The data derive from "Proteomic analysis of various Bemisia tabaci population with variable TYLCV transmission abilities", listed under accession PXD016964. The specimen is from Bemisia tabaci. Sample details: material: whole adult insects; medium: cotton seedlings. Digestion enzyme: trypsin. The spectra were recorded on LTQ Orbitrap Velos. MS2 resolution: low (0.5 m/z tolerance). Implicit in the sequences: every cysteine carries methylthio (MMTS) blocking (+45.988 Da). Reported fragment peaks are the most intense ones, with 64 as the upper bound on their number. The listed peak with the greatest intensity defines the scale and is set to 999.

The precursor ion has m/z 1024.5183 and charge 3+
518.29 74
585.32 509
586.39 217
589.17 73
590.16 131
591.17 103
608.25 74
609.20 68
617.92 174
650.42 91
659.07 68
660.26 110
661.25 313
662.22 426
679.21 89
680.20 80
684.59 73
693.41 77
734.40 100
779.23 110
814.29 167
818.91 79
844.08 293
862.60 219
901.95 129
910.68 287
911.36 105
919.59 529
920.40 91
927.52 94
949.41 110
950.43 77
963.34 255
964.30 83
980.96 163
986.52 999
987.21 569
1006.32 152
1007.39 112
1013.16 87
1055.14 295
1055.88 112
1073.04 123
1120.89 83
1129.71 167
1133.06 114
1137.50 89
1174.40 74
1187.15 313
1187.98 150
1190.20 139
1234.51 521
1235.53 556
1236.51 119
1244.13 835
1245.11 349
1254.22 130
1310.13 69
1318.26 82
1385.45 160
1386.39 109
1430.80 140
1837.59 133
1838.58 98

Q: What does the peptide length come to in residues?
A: Its length is 31 residues.

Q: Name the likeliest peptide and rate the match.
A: GGPPQQQNRPGGPGGPPGSNPPLLNDPNVQK (99%)

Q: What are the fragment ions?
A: y5 = 585.32 | y7 = 814.29 | y8 = 927.52 | y10 = 1137.50 | y11 = 1234.51 | y11 2+ = 617.92 | y16 2+ = 844.08 | y19 2+ = 949.41 | y21 2+ = 1006.32 | y22 2+ = 1055.14 | y23 2+ = 1133.06 | y24 2+ = 1190.20 | y25 2+ = 1254.22 | y26 2+ = 1318.26 | y28 2+ = 1430.80 | y29 3+ = 986.52 | b9 = 963.34 | b12 = 1174.40 | b15 = 1385.45 | b18 2+ = 818.91 | b19 2+ = 862.60 | b20 = 1837.59 | b20 2+ = 919.59 | b23 2+ = 1073.04 | b24 2+ = 1129.71 | b26 2+ = 1244.13 | a8 = 779.23 | b26-H2O 2+ or b26-NH3 2+ = 1235.53 | y5 isotope = 586.39 | b9 isotope = 964.30 | b15 isotope = 1386.39 | b20 isotope = 1838.58

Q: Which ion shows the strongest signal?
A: The ion y29 3+ gives the peak at m/z 986.52; it corresponds to the last 29 residues (PPQQQNRPGGPGGPPGSNPPLLNDPNVQK), charge 3+.